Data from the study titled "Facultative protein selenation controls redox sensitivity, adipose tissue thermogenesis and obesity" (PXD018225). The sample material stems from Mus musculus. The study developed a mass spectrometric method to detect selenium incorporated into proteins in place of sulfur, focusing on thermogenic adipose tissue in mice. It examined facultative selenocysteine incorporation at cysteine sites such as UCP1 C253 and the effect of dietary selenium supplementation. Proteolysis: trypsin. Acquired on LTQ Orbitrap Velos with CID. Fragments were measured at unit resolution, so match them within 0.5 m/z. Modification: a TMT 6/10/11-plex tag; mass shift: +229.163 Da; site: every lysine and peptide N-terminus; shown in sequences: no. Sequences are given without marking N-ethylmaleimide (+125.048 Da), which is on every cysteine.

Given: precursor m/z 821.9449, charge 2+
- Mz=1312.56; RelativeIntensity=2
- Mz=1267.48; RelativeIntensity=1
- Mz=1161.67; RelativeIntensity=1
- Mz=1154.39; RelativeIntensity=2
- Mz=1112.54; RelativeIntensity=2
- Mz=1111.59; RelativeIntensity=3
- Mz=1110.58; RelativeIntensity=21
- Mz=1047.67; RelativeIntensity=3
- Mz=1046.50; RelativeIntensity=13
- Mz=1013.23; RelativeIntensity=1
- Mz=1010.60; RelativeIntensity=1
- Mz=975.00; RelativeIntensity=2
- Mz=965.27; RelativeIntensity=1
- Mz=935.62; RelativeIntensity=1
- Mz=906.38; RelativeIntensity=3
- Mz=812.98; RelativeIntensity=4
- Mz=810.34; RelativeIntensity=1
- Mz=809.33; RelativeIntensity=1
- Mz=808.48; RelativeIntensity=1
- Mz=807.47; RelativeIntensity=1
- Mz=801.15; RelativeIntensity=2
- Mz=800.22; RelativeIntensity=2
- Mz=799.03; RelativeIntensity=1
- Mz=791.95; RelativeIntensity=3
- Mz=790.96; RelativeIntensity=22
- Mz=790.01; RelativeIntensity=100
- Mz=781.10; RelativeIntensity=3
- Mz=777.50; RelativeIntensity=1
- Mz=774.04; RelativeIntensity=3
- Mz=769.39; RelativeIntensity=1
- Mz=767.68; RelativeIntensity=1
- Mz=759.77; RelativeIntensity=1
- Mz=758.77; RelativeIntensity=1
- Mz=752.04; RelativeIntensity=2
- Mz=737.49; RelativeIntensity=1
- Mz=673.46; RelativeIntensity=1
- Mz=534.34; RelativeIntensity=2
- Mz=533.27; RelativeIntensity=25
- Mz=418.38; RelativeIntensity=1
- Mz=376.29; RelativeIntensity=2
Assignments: 376.29 y1; 1110.58 y7; 533.27 b3; 906.38 b6; 812.98 parent-H2O++; 534.34 b3 13C; 1111.59 y7 13C
Peptide: TSDPFETM(ox)LK 99%
Molecular formula: C67[13C]8H121N13[15N]2O23S
Theoretical neutral mass: 1641.8690 Da
Error: +3.8 ppm
Backbone bonds with an ion: 3 of 9
Protein: Cytochrome P450 20A1 (Cyp20a1, Q8BKE6)
Location: 96-105
Neutral mass: 1641.875 Da
Order not fixed by the main ion series: T1-D3, P4-E6, T7-L9